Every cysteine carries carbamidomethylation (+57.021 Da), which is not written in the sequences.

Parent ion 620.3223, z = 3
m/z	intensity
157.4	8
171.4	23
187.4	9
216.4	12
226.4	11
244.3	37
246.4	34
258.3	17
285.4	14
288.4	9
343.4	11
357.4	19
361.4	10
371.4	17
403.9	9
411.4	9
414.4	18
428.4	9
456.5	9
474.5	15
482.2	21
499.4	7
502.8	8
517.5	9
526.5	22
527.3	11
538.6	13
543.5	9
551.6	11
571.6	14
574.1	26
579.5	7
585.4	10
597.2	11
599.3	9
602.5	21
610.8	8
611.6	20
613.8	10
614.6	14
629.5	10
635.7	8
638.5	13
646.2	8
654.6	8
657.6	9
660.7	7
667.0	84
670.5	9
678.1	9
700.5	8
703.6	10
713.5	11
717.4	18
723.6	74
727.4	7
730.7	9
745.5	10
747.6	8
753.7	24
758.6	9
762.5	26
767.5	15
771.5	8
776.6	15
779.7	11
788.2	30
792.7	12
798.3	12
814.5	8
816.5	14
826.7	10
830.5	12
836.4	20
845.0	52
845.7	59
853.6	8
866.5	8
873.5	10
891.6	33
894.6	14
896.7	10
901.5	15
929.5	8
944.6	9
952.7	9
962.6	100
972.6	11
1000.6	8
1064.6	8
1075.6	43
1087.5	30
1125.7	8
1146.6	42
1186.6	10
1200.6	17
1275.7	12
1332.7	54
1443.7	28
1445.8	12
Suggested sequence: AVNELGEAIAECKLDVK
ID confidence: confident, 99%
Runners-up: n/a
Elemental formula: C79H135N21O28S; Theoretical neutral mass: 1857.9506 Da; Precursor error: -3.0 ppm; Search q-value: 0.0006; Source protein: Myosin-binding protein C, fast-type isoform X1 (MYBPC2, A0A6J0UT60); Taxon: Pogona vitticeps; Neutral mass: 1857.945 Da; Order taken from the database: V16-K17
Interpreted peaks: 246.4 is y2 | 361.4 is y3 | 414.4 is b4 | 474.5 is y4 | 499.4 is a5 | 538.6 is y9 2+ | 574.1 is y10 2+ | 585.4 is y5-NH3 | 602.5 is y5 | 614.6 is prec-H2O 3+ | 629.5 is b12 2+ or y11-H2O 2+ | 638.5 is y11 2+ | 667.0 is y12 2+ | 713.5 is b7 | 723.6 is y13 2+ | 745.5 is y6-NH3 | 762.5 is y6 | 788.2 is y14 2+ | 845.0 is y15 2+ | 873.5 is y7-H2O | 891.6 is y7 | 894.6 is y16 2+ | 962.6 is y8 | 1075.6 is y9 | 1146.6 is y10 | 1275.7 is y11 | 1332.7 is y12 | 1445.8 is y13

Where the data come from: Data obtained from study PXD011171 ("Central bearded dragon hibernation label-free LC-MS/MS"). Sample organism: Pogona vitticeps. Cleaved with trypsin. The measurements were made on Orbitrap Fusion Lumos. The fragment scans are low resolution (about ±0.5 m/z).